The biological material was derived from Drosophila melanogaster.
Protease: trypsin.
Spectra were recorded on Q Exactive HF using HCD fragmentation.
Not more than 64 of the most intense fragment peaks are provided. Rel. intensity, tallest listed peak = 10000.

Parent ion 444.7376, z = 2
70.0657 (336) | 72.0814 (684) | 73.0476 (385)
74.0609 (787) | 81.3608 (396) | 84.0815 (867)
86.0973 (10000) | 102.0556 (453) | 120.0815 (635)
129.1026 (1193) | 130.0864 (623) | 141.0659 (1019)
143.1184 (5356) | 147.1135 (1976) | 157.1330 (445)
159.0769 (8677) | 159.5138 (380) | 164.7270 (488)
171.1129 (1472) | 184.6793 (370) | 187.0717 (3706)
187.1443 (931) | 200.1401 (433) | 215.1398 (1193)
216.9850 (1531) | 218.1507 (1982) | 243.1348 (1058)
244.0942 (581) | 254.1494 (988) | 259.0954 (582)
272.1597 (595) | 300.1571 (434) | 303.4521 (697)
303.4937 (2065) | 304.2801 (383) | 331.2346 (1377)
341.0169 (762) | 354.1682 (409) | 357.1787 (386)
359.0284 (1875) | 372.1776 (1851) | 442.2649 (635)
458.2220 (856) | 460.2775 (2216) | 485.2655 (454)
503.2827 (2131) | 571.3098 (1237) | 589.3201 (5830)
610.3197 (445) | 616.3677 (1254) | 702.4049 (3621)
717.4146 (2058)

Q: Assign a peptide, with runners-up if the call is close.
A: DALEELAK
Confidence: near certain
Close rivals: none close

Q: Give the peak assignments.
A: 147.1135 = y1; 218.1507 = y2; 331.2346 = y3; 460.2775 = y4; 589.3201 = y5; 702.4049 = y6; 187.0717 = b2; 300.1571 = b3; 129.1026 = y1-18; 130.0864 = y1-17; 200.1401 = y2-18; 442.2649 = y4-18; 571.3098 = y5-18; 159.0769 = a2; 272.1597 = a3; 215.1398 = int LE-28; 243.1348 = int LE; 259.0954 = int EE; 354.1682 = int LEE-18; 372.1776 = int LEE; 485.2655 = int LEEL; 84.0815 = imm K-17; 86.0973 = imm L/I; 102.0556 = imm E

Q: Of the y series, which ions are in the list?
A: y1, y2, y3, y4, y5 and y6.